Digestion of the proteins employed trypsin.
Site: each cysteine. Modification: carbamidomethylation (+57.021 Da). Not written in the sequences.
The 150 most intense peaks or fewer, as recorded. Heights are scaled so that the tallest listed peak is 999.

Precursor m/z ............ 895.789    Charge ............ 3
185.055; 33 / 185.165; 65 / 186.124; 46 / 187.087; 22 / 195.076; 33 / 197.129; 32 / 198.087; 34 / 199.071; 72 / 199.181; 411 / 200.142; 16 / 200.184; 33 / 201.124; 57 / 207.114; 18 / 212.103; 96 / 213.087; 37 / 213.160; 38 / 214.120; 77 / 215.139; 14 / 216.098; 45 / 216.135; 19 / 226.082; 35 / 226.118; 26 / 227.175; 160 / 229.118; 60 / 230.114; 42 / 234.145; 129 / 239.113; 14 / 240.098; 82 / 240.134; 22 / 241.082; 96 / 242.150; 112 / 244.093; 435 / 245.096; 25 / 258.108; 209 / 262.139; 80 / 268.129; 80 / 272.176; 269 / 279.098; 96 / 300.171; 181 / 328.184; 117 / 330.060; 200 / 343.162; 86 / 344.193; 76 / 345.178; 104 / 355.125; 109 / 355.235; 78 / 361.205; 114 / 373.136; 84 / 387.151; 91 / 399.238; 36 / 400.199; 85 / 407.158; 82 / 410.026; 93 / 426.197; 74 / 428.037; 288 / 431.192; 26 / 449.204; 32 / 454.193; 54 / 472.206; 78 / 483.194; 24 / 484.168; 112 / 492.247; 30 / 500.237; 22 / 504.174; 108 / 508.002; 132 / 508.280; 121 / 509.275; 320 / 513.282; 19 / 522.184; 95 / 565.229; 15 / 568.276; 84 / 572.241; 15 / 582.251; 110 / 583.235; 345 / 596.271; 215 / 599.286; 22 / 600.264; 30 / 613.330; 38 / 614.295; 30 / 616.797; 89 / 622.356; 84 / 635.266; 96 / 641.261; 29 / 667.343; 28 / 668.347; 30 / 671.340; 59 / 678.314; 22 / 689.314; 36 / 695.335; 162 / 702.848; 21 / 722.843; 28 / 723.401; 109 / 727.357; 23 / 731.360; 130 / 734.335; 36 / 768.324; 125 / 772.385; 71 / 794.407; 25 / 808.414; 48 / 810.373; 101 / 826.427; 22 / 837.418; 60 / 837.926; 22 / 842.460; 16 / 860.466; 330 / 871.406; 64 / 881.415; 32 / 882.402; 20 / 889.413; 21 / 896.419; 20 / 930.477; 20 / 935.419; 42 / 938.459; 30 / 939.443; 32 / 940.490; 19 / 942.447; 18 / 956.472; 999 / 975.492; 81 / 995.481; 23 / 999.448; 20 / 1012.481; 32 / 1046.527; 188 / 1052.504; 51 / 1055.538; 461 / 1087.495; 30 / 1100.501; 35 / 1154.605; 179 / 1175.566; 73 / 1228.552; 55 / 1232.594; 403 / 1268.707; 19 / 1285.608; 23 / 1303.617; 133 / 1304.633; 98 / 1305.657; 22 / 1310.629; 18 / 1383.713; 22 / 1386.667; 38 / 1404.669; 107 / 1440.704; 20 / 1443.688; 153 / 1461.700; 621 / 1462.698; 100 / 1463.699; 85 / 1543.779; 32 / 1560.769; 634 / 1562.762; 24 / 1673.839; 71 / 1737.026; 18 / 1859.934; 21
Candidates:
- LLQEENVWIVGTAGEADHTLFQSK (prob. 0.99)
Mods: none; Molecular formula: C120H185N31O39; Calculated monoisotopic mass: 2684.3446 Da; Precursor neutral mass: 2684.345 Da
Annotated peaks:
- 199.181: a2
- 200.184: a2+i
- 212.103: int GTA-H2O
- 216.135: y2-H2O
- 227.175: b2
- 230.114: int GTA
- 234.145: y2
- 240.098: int AGE-H2O
- 258.108: int AGE
- 343.162: int ENV
- 344.193: y3-H2O
- 345.178: y3-NH3
- 355.125: int EEN-H2O
- 355.235: b3
- 373.136: int EEN
- 387.151: int QEE
- 399.238: int VWI
- 400.199: int NVW
- 472.206: int EENV
- 492.247: y4-NH3
- 500.237: int LQEE
- 509.275: y4
- 513.282: int NVWI
- 613.330: b5
- 616.797: y11²⁺
- 622.356: y5
- 702.848: y13²⁺
- 722.843: y14-NH3²⁺
- 723.401: y6
- 727.357: b6
- 731.360: y14²⁺
- 772.385: y15-NH3²⁺
- 808.414: b7-H2O
- 826.427: b7
- 837.418: y16²⁺
- 837.926: y16²⁺+i
- 842.460: y7-H2O
- 860.466: y7
- 930.477: y17²⁺
- 975.492: y8
- 995.481: b8-NH3
- 1046.527: y9
- 1175.566: y10
- 1232.594: y11
- 1285.608: y12-H2O
- 1303.617: y12
- 1386.667: y13-H2O
- 1404.669: y13
- 1443.688: y14-H2O
- 1461.700: y14
- 1462.698: y14+i
- 1463.699: y14+2i
- 1560.769: y15
- 1673.839: y16
- 1859.934: y17
Further peaks fit a co-eluting peptide: DGAYDLVVPSTYFVDK (2+, m/z 894.94): b3 244.093, y2 262.139, b4 407.158, y4 508.280, b5 522.184, b6 635.266, y5 671.340, b7 734.335, y8 956.472, y9 1055.538, y10 1154.605